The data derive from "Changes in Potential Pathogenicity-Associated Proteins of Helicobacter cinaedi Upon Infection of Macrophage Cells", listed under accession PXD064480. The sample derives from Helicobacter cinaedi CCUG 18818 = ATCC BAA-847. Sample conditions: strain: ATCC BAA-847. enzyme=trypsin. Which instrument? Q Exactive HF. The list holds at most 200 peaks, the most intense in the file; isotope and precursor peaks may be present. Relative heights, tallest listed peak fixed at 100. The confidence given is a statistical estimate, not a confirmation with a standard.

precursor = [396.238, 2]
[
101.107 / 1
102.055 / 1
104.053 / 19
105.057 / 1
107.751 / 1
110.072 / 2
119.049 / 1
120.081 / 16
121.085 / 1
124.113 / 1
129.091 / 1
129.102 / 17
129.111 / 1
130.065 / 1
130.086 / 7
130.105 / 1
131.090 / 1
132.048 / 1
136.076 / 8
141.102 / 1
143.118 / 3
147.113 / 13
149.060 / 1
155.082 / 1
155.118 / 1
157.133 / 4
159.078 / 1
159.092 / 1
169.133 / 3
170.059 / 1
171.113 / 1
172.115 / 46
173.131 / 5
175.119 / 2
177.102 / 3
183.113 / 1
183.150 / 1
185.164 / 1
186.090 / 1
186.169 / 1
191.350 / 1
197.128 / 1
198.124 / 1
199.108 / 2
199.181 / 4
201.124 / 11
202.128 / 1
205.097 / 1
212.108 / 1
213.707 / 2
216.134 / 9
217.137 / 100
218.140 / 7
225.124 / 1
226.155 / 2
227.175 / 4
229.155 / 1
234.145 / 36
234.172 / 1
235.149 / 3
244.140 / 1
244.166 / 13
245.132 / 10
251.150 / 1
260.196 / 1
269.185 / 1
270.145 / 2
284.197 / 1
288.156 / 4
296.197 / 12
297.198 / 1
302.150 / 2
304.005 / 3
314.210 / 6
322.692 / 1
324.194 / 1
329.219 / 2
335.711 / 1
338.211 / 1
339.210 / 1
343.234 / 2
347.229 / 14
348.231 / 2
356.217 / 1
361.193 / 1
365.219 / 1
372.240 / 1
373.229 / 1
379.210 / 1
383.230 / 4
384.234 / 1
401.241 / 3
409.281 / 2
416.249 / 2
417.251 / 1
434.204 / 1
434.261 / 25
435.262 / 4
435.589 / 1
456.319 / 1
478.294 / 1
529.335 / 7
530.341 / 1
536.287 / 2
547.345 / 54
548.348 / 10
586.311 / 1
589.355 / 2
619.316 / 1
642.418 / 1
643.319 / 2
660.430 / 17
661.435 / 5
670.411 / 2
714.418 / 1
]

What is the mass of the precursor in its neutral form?
790.461 Da, found by subtracting 1.00728 from the m/z and multiplying the difference by 2.

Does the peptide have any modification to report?
No, there is none to report.

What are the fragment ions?
mz,ion
147.11,y1 +K
234.15,y2 +S
347.23,y3 +L
434.26,y4 +S
547.35,y5 +L
660.43,y6 +I
245.13,b2 +MI
129.10,y1-H2O
130.09,y1-NH3
216.13,y2-H2O
329.22,y3-H2O
416.25,y4-H2O
529.34,y5-H2O
642.42,y6-H2O
217.14,a2
183.11,int(LS-H2O)
199.18,int(IL-CO)
201.12,int(LS)
227.18,int(IL)
270.15,int(SLS-H2O)
288.16,int(SLS)
296.20,int(ILS-H2O)
314.21,int(ILS)
401.24,int(LSLS)
101.11,Imm-K
104.05,Imm-M
105.06,Imm-M 13C
131.09,y1-NH3 13C
202.13,int(LS) 13C
218.14,a2 13C
235.15,y2 13C
297.20,int(ILS-H2O) 13C
348.23,y3 13C
417.25,y4-H2O 13C
435.26,y4 13C
530.34,y5-H2O 13C
548.35,y5 13C
661.44,y6 13C

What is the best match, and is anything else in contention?
1. MILSLSK 99%

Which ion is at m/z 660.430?
The ion y6 accounts for m/z 660.430: the last 6 residues (ILSLSK), charge 1+.

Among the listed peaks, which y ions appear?
y1, y2, y3, y4, y5 and y6.